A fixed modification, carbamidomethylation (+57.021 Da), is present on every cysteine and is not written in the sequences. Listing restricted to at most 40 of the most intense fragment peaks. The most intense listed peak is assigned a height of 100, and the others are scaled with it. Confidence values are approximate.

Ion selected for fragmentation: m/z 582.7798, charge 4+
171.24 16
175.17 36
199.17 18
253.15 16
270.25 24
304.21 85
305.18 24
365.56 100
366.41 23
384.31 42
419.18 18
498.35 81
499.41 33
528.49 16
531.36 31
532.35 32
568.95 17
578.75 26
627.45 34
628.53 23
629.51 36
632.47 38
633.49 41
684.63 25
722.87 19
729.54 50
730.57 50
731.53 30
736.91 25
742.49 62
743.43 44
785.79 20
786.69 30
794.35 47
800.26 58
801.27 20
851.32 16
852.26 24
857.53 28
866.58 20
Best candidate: RINNEDNSQFKDHPTLN[+0.9840]ER (confidence 0.90)
Mods: deamidation on N17
Mass error: +0.4 ppm
Protein's organism: Homo sapiens
Observed mass: 2327.090 Da
Matched peaks: y1 at 175.17, b2-NH3 at 253.15, b2 at 270.25, y2 at 304.21, b3 at 384.31, y3 at 419.18, b4 at 498.35, b4 13C at 499.41, y4 at 532.35, b5 at 627.45, y10(2+) at 629.51, y5 at 633.49, y11-H2O(2+) at 684.63, y6 at 730.57, y12(2+) at 736.91, b6 at 742.49, y13(2+) at 794.35, b13(2+) at 800.26, y14(2+) at 851.32

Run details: The biological material was derived from Homo sapiens. Sample conditions: strain: HEK293T; material: cells; treatment: tandem affinity purification with SFB-TLK1 bait; extract: streptavidin and S-protein affinity purified complexes. Proteolysis was carried out with trypsin. Spectra from Orbitrap Fusion Lumos. Low-resolution MS/MS; allow 0.5 m/z on fragment masses.